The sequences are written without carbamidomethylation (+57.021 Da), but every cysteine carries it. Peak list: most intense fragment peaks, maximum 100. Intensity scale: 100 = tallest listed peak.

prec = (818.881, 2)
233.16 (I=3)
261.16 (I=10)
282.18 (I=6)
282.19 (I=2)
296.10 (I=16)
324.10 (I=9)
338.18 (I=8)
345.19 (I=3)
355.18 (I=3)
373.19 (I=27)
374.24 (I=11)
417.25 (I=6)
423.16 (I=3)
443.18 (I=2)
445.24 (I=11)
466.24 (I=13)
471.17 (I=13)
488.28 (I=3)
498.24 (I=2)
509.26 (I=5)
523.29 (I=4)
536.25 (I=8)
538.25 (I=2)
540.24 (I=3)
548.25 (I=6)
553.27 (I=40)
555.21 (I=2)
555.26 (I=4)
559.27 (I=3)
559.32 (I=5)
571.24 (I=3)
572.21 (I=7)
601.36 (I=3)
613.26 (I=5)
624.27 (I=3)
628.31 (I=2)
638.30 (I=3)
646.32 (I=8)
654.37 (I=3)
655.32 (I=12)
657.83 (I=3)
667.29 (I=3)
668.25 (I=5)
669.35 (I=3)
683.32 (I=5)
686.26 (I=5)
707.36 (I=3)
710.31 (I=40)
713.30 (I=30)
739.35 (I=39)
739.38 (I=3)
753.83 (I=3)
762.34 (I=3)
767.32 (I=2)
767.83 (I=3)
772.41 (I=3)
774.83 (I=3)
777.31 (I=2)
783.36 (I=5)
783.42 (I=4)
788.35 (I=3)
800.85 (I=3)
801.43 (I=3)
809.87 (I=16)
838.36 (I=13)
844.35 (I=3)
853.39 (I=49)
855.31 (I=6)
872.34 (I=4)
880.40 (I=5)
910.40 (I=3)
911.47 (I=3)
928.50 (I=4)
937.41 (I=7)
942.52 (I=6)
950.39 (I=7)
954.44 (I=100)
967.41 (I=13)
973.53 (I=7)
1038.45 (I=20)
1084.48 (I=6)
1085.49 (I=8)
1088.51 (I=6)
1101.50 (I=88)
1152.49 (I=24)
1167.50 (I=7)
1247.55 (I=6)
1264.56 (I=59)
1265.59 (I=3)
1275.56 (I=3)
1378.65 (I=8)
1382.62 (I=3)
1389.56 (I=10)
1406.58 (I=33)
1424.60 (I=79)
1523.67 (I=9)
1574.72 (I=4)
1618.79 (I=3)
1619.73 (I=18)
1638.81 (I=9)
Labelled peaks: 338.18 [y2 +YR], 466.24 [y3 +Q], 553.27 [y4 +S], 739.35 [y5 +W], 853.39 [y6 +N], 954.44 [y7 +T], 1101.50 [y8 +F], 1264.56 [y9 +Y], 1424.60 [y10 +C], 1523.67 [y11 +V], 762.34 [y11^2+], 373.19 [b3 +LVC], 536.25 [b4 +Y], 683.32 [b5 +F], 1084.48 [b8 +TNW], 937.41 [y7-17], 1247.55 [y9-17], 624.27 [y9-17^2+], 1406.58 [y10-18], 753.83 [y11-17^2+], 355.18 [b3-18], 880.40 [b7-18], 345.19 [a3], 655.32 [a5], 809.87 [parent-18^2+], 423.16 [int VCY], 471.17 [int CYF], 572.21 [int CYFT], 1085.49 [b8 isotope]
Best match: LVCYFTNWSQYR
How sure: high
Calculated mass: 1635.7504 Da | Cleavages seen: 10 of 11 | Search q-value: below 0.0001 | Observed mass: 1635.747 Da | Residues the ladder does not order: Y11-R12

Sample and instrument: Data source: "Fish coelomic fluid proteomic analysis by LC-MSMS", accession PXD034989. The protease here was trypsin. Note that the instrument was timsTOF Pro.